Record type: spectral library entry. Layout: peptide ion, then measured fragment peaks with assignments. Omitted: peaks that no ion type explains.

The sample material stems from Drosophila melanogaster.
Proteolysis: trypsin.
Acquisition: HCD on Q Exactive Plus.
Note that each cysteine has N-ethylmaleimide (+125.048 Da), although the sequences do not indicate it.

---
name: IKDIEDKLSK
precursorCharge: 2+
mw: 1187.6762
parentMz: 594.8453
peakList:
  84.045: 35  # imm. E-H2O
  84.081: 134  # imm. K-NH3
  86.097: 210  # imm. L/I
  129.102: 1000  # y1-H2O
  147.113: 86  # y1
  234.145: 74  # y2
  242.186: 180  # b2
  357.213: 117  # b3
  475.323: 76  # y4
  529.298: 51  # y9-H2O^2
  538.303: 437  # y9^2
  585.845: 103  # precursor-H2O^2
  590.349: 42  # y5
  714.367: 70  # b6
  719.393: 100  # y6
  832.479: 115  # y7
  929.495: 41  # y8-H2O
  947.505: 575  # y8
Confidence: 99%

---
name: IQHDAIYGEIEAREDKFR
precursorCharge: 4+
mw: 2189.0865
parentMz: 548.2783
peakList:
  175.119: 125  # y1
  221.092: 48  # internal YG
  324.131: 56  # internal HDA
  437.214: 53  # internal HDAI
  450.283: 143  # y3
  461.249: 171  # y7^2
  494.236: 54  # b4
  504.920: 50  # y12^3
  525.770: 177  # y8^2
  565.273: 333  # b5
  582.312: 293  # y9^2
  646.834: 187  # y10^2
  650.319: 71  # y16^3
  666.833: 57  # y11-NH3^2
  675.344: 1000  # y11^2
  678.358: 235  # b6
  756.876: 504  # y12^2
  813.419: 48  # y13^2
Confidence: 99%

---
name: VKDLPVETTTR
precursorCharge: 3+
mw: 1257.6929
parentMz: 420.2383
peakList:
  88.040: 663  # imm. D
  102.055: 749  # imm. E
  175.119: 1000  # y1
  277.171: 262  # b5^2
  377.216: 343  # y3
  456.282: 198  # b4
  478.262: 809  # y4
  553.336: 333  # b5
  589.294: 346  # y5-H2O
  607.305: 929  # y5
Confidence: 99%

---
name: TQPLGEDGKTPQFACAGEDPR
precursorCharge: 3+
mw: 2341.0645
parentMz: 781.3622
peakList:
  175.119: 55  # y1
  183.149: 101  # internal PL-CO
  202.119: 23  # a2
  211.144: 46  # internal PL
  212.103: 29  # b2-H2O
  226.119: 29  # internal QP
  230.114: 259  # b2
  272.172: 1000  # y2
  299.171: 23  # a3
  397.208: 24  # internal PLGE
  512.233: 53  # internal PLGED
  573.263: 31  # y5
  644.300: 27  # y6
  704.994: 101  # y19^3
  801.371: 25  # y14^2
  872.356: 62  # y7
  943.391: 55  # y8
  951.917: 91  # y17^2
  1008.459: 34  # y18^2
  1047.978: 25  # y19-H2O^2
  1056.987: 299  # y19^2
  1090.464: 32  # y9
  1315.573: 121  # y11
  1416.620: 44  # y12
Confidence: 99%